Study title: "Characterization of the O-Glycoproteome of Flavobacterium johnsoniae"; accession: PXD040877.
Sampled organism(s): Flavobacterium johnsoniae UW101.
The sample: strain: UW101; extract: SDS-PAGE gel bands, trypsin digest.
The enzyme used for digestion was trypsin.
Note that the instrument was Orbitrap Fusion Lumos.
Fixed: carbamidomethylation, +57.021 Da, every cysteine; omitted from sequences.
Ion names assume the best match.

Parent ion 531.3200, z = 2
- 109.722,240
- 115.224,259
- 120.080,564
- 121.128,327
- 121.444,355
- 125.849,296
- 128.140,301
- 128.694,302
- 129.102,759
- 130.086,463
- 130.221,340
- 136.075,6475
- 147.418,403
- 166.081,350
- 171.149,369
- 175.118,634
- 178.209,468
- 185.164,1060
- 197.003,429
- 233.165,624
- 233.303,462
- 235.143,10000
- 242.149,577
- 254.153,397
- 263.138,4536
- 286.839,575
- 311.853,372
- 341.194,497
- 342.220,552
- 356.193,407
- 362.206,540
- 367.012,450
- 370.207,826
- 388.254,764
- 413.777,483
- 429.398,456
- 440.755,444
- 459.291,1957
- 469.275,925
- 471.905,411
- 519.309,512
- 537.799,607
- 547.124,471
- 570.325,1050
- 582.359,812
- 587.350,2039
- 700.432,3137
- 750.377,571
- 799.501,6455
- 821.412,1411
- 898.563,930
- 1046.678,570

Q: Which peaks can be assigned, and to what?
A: 388.254: y4 | 459.291: y5 +A | 587.350: y6 +Q | 700.432: y7 +I | 799.501: y8 +V | 898.563: y9 +V | 263.138: b2 +YV | 362.206: b3 +V | 129.102: y1-H2O | 130.086: y1-NH3 | 570.325: y6-NH3 | 235.143: a2 | 242.149: internal IQ | 370.207: internal IQAG | 136.075: Y immonium

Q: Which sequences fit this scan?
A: {"YVVIQAGIAK": 0.99}

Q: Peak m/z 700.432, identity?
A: m/z 700.432 is y7: the last 7 residues (IQAGIAK), charge 1+.